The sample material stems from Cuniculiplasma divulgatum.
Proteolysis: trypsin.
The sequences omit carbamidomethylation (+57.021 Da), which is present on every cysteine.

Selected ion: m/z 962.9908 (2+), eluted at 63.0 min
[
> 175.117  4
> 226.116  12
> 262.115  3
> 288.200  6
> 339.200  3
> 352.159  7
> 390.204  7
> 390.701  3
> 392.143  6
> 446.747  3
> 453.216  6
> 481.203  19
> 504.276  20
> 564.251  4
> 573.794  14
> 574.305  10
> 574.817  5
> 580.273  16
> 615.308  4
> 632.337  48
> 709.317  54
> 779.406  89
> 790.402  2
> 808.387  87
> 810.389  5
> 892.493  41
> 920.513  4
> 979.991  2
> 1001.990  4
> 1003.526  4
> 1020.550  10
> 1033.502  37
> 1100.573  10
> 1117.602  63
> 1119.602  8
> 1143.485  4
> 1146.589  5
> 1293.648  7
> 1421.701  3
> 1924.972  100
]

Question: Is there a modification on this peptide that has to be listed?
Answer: No modification to report.

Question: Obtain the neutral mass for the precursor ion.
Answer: With 1.00728 as the proton mass, (m/z − 1.00728) × 2 = 1923.967 Da.

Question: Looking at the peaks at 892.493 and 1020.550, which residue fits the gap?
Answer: The spacing comes out at 128.057. That corresponds to glutamine (Q), residue mass 128.059.

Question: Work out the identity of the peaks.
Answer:
175.117: y1
288.200: y2
339.200: internal-PQI
352.159: b3
453.216: b8++
481.203: b4
504.276: y4
573.794: b10++
580.273: b5
615.308: y5-NH3
632.337: y5
709.317: b6
779.406: y6
808.387: b7
810.389: b14-H2O++
892.493: y7
1003.526: y8-NH3
1020.550: y8
1033.502: b9
1100.573: y9-NH3
1117.602: y9
1146.589: b10
1293.648: b11
1421.701: b12
1924.972: precursor

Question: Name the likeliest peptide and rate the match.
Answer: VDHEVEVPQIFQSELR
Estimated confidence: confident, 99%

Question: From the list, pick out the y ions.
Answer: y1, y2, y4, y5, y6, y7, y8 and y9.

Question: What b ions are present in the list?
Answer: b3, b4, b5, b6, b7, b8, b9, b10, b11 and b12.

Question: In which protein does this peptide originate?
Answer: 50S ribosomal protein L4 (CSP5_1579, A0A1N5VYQ2), residues 12 to 27; it is shared, with other genes numbering 1.

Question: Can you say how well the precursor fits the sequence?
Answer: The expected m/z is 962.9918, making the error -1.0 ppm.